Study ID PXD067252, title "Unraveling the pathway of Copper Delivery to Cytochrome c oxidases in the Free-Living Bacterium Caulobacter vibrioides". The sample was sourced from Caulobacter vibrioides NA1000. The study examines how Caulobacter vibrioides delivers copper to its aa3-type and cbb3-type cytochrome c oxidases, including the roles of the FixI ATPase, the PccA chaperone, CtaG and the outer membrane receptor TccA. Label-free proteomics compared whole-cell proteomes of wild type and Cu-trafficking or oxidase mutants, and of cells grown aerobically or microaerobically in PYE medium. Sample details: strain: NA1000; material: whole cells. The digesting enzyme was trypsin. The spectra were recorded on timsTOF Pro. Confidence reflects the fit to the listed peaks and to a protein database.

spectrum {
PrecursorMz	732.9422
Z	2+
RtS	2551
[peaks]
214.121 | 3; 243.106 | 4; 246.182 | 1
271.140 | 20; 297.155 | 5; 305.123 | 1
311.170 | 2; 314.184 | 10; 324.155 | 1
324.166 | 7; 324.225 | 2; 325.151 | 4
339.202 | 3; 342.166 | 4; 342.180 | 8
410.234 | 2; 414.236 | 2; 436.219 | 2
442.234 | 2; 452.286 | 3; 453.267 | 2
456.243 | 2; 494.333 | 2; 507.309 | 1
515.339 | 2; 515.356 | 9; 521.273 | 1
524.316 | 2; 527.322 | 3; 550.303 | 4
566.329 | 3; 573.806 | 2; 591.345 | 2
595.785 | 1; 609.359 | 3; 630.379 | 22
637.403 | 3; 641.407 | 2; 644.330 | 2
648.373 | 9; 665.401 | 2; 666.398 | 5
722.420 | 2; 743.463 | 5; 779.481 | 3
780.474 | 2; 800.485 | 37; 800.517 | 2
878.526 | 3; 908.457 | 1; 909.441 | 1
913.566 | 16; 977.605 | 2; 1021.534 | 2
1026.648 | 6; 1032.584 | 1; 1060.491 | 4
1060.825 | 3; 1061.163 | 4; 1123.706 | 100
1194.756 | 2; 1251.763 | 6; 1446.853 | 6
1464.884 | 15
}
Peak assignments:
214.121: b2
246.182: y2
271.140: b3
314.184: a4
324.166: b4-H2O
325.151: b4-NH3
339.202: GAPL internal
342.180: b4
494.333: PLLGL internal
515.356: y5
609.359: PLLGLN[+0.9840] internal
630.379: y6
637.403: a7
648.373: b7-NH3
665.401: b7
722.420: b8
743.463: y7
800.485: y8
913.566: y9
1026.648: y10
1123.706: y11
1194.756: y12
1251.763: y13
1464.884: parent
Likeliest peptide: VNGAPLLGLN[+0.9840]GIVVK (almost certain)
PTMs: deamidation on N10; Calculated mass: 1463.8712 Da; Source protein: Phosphate acyltransferase (plsX, Q9A8I5); Location: 286-300; Species: Caulobacter vibrioides; Neutral mass: 1463.870 Da; Order not fixed by the main ion series: V1-N2, G11-V13, V14-K15